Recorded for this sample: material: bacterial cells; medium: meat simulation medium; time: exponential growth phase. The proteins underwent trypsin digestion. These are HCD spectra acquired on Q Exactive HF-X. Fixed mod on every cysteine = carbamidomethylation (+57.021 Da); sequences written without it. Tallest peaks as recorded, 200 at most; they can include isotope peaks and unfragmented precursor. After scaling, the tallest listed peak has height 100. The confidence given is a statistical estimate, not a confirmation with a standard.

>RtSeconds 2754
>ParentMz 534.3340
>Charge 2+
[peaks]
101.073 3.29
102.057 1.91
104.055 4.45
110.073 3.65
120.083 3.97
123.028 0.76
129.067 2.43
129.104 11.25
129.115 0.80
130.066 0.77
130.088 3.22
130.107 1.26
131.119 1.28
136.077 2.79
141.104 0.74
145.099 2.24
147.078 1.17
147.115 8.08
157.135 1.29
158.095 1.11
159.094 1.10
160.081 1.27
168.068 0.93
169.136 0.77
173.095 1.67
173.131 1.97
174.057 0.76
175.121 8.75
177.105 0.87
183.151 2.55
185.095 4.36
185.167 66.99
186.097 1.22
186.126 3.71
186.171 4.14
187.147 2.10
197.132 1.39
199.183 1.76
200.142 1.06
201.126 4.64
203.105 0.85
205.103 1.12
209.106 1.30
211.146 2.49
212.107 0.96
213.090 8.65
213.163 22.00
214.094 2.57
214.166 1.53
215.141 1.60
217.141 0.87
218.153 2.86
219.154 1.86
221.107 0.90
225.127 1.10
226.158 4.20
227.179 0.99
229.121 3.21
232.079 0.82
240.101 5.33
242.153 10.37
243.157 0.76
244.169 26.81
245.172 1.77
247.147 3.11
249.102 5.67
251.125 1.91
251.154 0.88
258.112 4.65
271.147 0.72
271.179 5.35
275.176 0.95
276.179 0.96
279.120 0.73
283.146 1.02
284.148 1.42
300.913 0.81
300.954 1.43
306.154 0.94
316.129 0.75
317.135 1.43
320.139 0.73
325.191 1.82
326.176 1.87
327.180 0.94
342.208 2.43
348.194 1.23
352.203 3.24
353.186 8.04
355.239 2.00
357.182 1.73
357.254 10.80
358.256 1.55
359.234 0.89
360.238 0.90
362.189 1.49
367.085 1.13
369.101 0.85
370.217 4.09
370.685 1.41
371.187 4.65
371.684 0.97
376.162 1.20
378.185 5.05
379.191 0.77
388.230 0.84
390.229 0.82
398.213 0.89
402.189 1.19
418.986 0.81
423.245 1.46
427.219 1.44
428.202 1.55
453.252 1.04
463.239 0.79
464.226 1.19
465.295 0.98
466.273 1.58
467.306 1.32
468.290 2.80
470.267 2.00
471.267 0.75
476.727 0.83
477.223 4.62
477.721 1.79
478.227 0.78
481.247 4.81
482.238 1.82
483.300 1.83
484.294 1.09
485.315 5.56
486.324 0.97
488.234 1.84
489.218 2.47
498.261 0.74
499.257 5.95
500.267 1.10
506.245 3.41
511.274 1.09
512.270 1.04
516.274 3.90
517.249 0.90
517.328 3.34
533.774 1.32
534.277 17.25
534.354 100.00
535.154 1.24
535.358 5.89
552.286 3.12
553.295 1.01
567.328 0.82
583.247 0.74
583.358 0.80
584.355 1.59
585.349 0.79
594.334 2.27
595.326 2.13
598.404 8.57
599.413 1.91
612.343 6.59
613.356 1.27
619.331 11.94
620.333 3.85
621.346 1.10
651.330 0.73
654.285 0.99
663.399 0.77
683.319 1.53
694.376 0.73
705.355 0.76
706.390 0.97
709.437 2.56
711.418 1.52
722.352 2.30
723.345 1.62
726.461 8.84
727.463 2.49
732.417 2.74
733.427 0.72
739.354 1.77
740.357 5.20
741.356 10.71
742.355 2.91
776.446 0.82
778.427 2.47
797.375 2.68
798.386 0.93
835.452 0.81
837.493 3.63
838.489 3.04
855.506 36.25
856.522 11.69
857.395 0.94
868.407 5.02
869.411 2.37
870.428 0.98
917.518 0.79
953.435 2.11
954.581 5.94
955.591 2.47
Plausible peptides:
* LVEQLQLPK (99%)
Modifications: none; Precursor error: +13.9 ppm; Share of listed intensity explained: 41%; Backbone bonds with an ion: 8 of 8; Protein match: TatD family hydrolase (RAK27_11520, A0AAW9K7R4); Protein positions: 78-86; Organism: Carnobacterium maltaromaticum; Measured neutral mass: 1066.653 Da; Stretches of unproven order: none
Ions assigned: imm. Q 101.073 | imm. E 102.057 | y_1-H2O 129.104 | y_1-NH3 130.088 | y_1 147.115 | internal-LP-CO 183.151 | a_2 185.167 | a_2 iso1 186.171 | internal-VE-CO 201.126 | internal-LP 211.146 | b_2 213.163 | b_2 iso1 214.166 | y_2-H2O 226.158 | internal-VE 229.121 | internal-EQ-H2O 240.101 | internal-QL 242.153 | internal-QL iso1 243.157 | y_2 244.169 | y_2 iso1 245.172 | internal-EQ 258.112 | b_3 342.208 | internal-LQL 355.239 | internal-VEQ 357.182 | y_3 357.254 | y_3 iso1 358.256 | y_4-H2O 467.306 | y_4-NH3 468.290 | b_4 470.267 | b_4 iso1 471.267 | internal-QLQL 483.300 | y_4 485.315 | internal-EQLQ 499.257 | b_5 583.358 | y_5 598.404 | y_5 iso1 599.413 | y_6-NH3 709.437 | b_6 711.418 | y_6 726.461 | y_6 iso1 727.463 | y_7-H2O 837.493 | y_7 855.506 | y_8 954.581 | y_8 iso1 955.591
Another precursor seems to contribute: TIHAEMNAILQCAK [z=3] - b_2 215.141 | y_2 218.153 | b_3 352.203 | y_3 378.185 | y_4 506.245 | b_5 552.286 | y_5 619.331 | y_6 732.417 | b_7 797.375 | b_8 868.407